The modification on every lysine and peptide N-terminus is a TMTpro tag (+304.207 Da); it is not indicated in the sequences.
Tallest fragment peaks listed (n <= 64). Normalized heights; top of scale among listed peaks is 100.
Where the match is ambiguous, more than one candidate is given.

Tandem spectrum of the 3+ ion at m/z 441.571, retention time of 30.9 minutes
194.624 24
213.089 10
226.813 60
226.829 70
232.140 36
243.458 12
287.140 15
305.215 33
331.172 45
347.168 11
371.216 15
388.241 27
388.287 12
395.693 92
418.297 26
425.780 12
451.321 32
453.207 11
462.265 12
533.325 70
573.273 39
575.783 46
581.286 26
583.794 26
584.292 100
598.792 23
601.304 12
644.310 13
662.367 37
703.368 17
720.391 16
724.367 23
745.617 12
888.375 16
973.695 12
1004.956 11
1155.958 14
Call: LDEASDRGR
Match probability: 99%
Elemental formula: C47[13C]7H92N16[15N]2O20
Monoisotopic mass: 1321.6911 Da
Cleavages seen: 5 of 8
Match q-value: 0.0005
Order not fixed by the main ion series: A4-D6, G8-R9
Fragment matches:
395.693  y7²⁺
533.325  b2
331.172  y6²⁺
573.273  y5-NH3
662.367  b3
232.140  y2
305.215  cleaved tag
388.241  y3
418.297  b1
194.624  y3²⁺
888.375  y8-NH3
371.216  y3-NH3
287.140  y5-NH3²⁺
644.310  y6-NH3
453.207  y8²⁺

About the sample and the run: The enzyme used for digestion was trypsin. MS/MS acquired on Orbitrap Fusion Lumos.